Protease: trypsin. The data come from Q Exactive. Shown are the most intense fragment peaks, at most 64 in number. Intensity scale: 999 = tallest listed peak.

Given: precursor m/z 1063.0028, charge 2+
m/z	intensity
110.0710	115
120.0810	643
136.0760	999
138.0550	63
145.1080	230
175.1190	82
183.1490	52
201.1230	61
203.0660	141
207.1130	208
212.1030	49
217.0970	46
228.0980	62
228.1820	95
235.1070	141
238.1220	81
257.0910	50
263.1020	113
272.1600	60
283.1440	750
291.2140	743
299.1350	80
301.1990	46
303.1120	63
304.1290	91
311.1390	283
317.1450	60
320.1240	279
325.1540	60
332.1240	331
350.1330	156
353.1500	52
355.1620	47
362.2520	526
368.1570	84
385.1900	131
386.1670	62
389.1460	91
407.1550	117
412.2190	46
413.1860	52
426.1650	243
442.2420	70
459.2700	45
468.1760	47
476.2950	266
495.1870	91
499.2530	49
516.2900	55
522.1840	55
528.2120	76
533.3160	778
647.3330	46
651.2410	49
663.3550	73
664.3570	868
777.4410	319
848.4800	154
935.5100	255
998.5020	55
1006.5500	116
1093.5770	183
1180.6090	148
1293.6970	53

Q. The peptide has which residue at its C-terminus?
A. Lysine (K).

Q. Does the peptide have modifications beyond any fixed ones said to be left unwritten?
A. Yes, it has an iTRAQ 4-plex tag on K19.

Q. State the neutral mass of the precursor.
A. 2123.991 Da, calculated as (m/z − 1.00728) × 2.

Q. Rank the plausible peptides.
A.
1. YFDSFGDLSSASAIMGNAK[iTRAQ4plex] (prob. 99%)

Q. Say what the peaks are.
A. immonium F (120.0810), immonium Y (136.0760), tag ion (145.1080), internal-LS (201.1230), internal-DS (203.0660), internal-SF-CO (207.1130), internal-SF-H2O (217.0970), internal-SF (235.1070), internal-FD (263.1020), internal-SAI (272.1600), a2+ (283.1440), y1+ (291.2140), internal-MGN (303.1120), b2+ (311.1390), internal-SASA (317.1450), internal-FGD (320.1240), internal-FDS-H2O (332.1240), internal-FDS (350.1330), y2+ (362.2520), internal-DSFG (407.1550), b3+ (426.1650), y3-NH3+ (459.2700), y3+ (476.2950), b4-H2O+ (495.1870), y4-NH3+ (516.2900), y4+ (533.3160), y5-NH3+ (647.3330), y5+ (664.3570), y6+ (777.4410), y7+ (848.4800), y8+ (935.5100), y9+ (1006.5500), y10+ (1093.5770), y11+ (1180.6090), y12+ (1293.6970)

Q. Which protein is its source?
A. Hemoglobin subunit beta-1 (Hbb-b1, P02088), residues 42 to 60 (shared; other genes: 3).

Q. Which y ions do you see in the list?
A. y1, y2, y3, y4, y5, y6, y7, y8, y9, y10, y11 and y12.